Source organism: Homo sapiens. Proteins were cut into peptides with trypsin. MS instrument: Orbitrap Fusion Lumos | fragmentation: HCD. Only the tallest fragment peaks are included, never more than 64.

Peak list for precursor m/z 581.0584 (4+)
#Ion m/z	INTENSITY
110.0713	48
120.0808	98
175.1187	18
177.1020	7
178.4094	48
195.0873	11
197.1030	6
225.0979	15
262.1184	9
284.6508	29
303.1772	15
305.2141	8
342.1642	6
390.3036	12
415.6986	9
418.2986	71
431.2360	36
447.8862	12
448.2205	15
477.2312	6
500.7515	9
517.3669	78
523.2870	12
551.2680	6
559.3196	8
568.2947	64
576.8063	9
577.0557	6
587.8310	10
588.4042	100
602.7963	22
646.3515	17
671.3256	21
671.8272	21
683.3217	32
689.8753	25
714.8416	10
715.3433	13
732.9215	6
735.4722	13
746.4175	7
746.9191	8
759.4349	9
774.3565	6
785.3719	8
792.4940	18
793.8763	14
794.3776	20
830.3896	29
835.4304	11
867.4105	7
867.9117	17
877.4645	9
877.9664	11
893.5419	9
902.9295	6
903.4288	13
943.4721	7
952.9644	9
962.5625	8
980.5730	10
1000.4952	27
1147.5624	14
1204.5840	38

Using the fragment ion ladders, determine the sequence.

The uncharged mass of the precursor at m/z 581.0584 (4+) is 2320.204 Da.

y ladder, read from the C-terminal end, beginning with water plus a proton (19.018):
y1 175.1187: +156.1009 = R
y2 303.1772: +128.0585 = Q
y3 431.2360: +128.0588 = Q
y4 568.2947: +137.0587 = H
y5 683.3217: +115.0270 = D
y6 830.3896: +147.0679 = F
y7 943.4721: +113.0825 = L/I
y8 1000.4952: +57.0231 = G
y9 1147.5624: +147.0672 = F
y10 1204.5840: +57.0216 = G
Taking the last y ion from MH+ leaves 1116.63 = a gap (residues unknown)

In the b series, reading runs from the N-terminus and begins at a proton (1.007):
b1 418.2986: +417.2913 = L/I with the terminal +304.21
b2 517.3669: +99.0683 = V
b3 588.4042: +71.0373 = A
b4 735.4722: +147.0680 = F
b5 792.4940: +57.0218 = G
b6 893.5419: +101.0479 = T
b7 980.5730: +87.0311 = S

Joining the ladders at b 980.5730 and y 1204.5840: 137.06 = H

The spectrum is assigned to (+304.21)-LVAFGTSHGFGLFDHQQR, calculated mass 2320.204 Da. These steps cannot tell L from I.

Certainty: 0.99
Peak assignments: b(3) 588.4042; imm F 120.0808; b(2) 517.3669; b(1) 418.2986; y(4) 568.2947; imm H 110.0713; y(10) 1204.5840; y(3) 431.2360; y(5) 683.3217; y(4)++ 284.6508; y(6) 830.3896; y(8) 1000.4952; b(11)++ 689.8753; y(10)++ 602.7963; y(11)++ isotope 671.8272; y(11)++ 671.3256; y(14)++ isotope 794.3776; b(5) 792.4940; y(1) 175.1187; y(11)+++ isotope 448.2205; y(2) 303.1772; internal SH 225.0979; y(14)++ 793.8763; y(9) 1147.5624; y(12)++ isotope 715.3433; b(4) 735.4722; a(1) 390.3036; y(11)+++ 447.8862; internal HG 195.0873; b(14)++ isotope 877.9664; b(7) 980.5730; b(9)++ 587.8310; y(12)++ 714.8416; y(6)++ 415.6986; b(14)++ 877.4645; y(8)++ 500.7515; precursor-NH3++++ 576.8063; b(6) 893.5419; internal GFG 262.1184; b(7)-H2O 962.5625; cleaved tag 305.2141; b(8)++ 559.3196; b(12)++ isotope 746.9191; y(7) 943.4721; y(15)++ 867.4105; b(12)++ 746.4175; y(5)++ 342.1642; y(16)++ 902.9295; y(4)-NH3 551.2680; precursor-NH3++++ isotope 577.0557; internal SH-CO 197.1030